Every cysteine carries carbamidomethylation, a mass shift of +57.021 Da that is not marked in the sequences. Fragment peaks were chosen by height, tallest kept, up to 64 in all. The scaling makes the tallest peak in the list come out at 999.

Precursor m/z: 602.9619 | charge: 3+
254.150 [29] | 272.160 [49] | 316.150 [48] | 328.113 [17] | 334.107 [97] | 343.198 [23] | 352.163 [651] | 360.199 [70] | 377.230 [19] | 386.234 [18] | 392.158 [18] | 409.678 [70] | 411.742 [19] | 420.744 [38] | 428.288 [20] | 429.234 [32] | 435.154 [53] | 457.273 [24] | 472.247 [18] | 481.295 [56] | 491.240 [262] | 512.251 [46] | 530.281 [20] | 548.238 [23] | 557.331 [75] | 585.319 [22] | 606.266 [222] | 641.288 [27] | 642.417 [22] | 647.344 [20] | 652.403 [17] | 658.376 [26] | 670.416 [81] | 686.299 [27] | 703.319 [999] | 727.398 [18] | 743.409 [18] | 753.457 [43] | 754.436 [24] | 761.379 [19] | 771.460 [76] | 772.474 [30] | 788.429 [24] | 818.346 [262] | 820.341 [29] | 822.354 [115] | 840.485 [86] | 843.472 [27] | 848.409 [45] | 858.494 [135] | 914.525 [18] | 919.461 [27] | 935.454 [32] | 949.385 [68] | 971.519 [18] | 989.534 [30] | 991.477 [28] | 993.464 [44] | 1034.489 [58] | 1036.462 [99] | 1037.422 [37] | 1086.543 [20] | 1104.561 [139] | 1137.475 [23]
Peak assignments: y3 +QGR 360.199; y4 +M 491.240; y5 +D 606.266; y6 +P 703.319; y6^2 352.163; y7 +D 818.346; y7^2 409.678; y8 +M 949.385; y10 +TS 1137.475; b4 428.288; b5 +E 557.331; b6 +L 670.416; b7 +T 771.460; b7^2 386.234; b8 +S 858.494; b9 +M 989.534; b10 +D 1104.561; y6-NH3 686.299; b6-H2O 652.403; b7-H2O 753.457; b7-NH3 754.436; b7-H2O^2 377.230; b8-H2O 840.485; b8-H2O^2 420.744; b9-H2O 971.519; b10-H2O 1086.543; a6 642.417; int. SVE 316.150; int. DPD 328.113; int. SMD 334.107; int. SVEL 429.234; int. TSMD 435.154
Rank 1: LKSVELTSMDPDMQGR (99%)
PTMs: none
Monoisotopic mass: 1805.8652 Da
Error: -0.7 ppm
Bond coverage: 10 of 15
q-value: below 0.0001
Protein's organism: Myxococcus xanthus
Observed mass: 1805.864 Da

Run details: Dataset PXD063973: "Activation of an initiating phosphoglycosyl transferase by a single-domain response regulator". Sample from Myxococcus xanthus DK 1622. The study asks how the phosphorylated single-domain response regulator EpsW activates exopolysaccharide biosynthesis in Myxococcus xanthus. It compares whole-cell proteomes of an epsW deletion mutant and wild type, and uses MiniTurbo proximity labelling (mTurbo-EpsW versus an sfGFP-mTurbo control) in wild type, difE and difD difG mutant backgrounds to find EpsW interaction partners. Sample conditions: strain: DK1622 background; material: cells. The protein sample was treated with trypsin for digestion. Fragmentation by HCD; spectra measured on Orbitrap Exploris 480.